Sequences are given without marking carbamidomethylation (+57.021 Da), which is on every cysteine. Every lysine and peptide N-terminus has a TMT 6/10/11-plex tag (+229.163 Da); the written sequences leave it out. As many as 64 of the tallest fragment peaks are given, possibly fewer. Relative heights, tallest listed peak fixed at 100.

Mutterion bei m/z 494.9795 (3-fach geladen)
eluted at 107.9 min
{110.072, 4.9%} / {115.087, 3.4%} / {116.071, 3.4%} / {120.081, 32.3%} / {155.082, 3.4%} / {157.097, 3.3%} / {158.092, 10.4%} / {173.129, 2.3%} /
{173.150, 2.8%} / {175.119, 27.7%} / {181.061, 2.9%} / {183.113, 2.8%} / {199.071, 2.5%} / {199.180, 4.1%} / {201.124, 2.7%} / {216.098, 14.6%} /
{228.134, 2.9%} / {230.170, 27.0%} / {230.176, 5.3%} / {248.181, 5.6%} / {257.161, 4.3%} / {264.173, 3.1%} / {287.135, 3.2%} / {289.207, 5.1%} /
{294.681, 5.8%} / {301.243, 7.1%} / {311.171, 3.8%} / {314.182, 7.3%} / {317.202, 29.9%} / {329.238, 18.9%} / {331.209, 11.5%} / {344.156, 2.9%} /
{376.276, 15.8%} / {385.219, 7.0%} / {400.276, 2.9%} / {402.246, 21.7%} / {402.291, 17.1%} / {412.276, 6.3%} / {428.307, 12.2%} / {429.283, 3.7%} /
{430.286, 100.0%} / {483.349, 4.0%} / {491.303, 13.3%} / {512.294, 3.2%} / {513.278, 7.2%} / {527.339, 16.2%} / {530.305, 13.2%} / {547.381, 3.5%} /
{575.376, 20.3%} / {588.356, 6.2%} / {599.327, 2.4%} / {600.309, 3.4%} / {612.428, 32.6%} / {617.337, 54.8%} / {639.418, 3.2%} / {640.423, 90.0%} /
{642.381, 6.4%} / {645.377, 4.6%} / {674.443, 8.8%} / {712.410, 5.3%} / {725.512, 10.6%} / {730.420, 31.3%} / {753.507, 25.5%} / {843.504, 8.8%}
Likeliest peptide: SLPLLLSQAGVR [99%]
PTMs: only the fixed ones | Chemical formula: C64[13C]4H120N17[15N]O18 | Calculated mass: 1481.9133 Da | Precursor error: +2.3 ppm | Explained intensity: 74% | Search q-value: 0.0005 | Source protein: N-sulphoglucosamine sulphohydrolase (SGSH, P51688) | Position in protein: 106-117 | Species: Homo sapiens | Measured neutral mass: 1481.917 Da
Matched peaks: internal GV 157.097 | y1-NH3 158.092 | internal LS-CO 173.129 | y1 175.119 | internal LS-H2O 183.113 | internal LS 201.124 | internal SQ 216.098 | internal AGV 228.134 | intact tag 230.170 | y2-NH3 257.161 | internal SQA 287.135 | a1 289.207 | y3-NH3 314.182 | b1 317.202 | y3 331.209 | internal SQAG 344.156 | y4-NH3 385.219 | y4 402.246 | a2 402.291 | b2-H2O 412.276 | b2 430.286 | y5-NH3 513.278 | b3 527.339 | y5 530.305 | y6-H2O 599.327 | y6-NH3 600.309 | a4 612.428 | y6 617.337 | b4 640.423 | y7-H2O 712.410 | a5 725.512 | y7 730.420 | b5 753.507 | y8 843.504

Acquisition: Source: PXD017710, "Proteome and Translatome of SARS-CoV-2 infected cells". Derived from Homo sapiens. Conditions of this sample: run type: fraction series; material: cells; fraction: 8. The peptides result from digestion with trypsin. MS2 spectra: HCD, acquired on Q Exactive HF.